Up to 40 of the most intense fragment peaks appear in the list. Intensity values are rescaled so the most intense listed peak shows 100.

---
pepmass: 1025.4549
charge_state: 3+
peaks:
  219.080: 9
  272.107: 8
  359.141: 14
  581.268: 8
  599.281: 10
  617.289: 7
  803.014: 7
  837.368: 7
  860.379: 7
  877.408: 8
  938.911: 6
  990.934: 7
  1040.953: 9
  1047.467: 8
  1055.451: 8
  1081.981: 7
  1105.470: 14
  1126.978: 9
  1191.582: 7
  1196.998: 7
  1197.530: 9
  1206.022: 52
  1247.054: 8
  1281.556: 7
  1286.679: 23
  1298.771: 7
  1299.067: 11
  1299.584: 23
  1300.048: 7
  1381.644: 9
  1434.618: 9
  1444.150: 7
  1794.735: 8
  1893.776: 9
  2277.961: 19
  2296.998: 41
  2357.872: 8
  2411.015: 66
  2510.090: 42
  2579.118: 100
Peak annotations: int(SM) (219.080) | b7-H2O (599.281) | b7 (617.289) | b20++ (1040.953) | b21++ (1105.470) | b23-H2O++ (1196.998) | b23++ (1206.022) | b24-NH3++ (1247.054) | b25++ (1299.067) | b14 (1381.644) | b28-H2O++ (1434.618) | b22 (2296.998) | b23 (2411.015) | b24 (2510.090) | b25-H2O (2579.118)
Best hit: SSQGGSLPSEEKGHPQEESEESNVSMASLG 90%
Molecular formula: C123H196N36O54S
Mass error: +0.3 ppm
Intensity explained: 62%
Bond coverage: 8 of 29
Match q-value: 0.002
Protein: Secretogranin-1 (CHGB, P05060)
Protein positions: 293-322
Organism: Homo sapiens
Measured neutral mass: 3073.343 Da
Specificity: one end was not made by the enzyme
Residues the ladder does not order: S1-L7, P8-H14, P15-E20, M26-G30

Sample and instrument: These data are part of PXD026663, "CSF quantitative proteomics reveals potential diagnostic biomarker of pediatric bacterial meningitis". The sample was sourced from Homo sapiens. Peptides were generated by digestion with trypsin. Acquired on Q Exactive. The peak lists were processed by MaxQuant, which moves fragments of known charge to their 1+ m/z.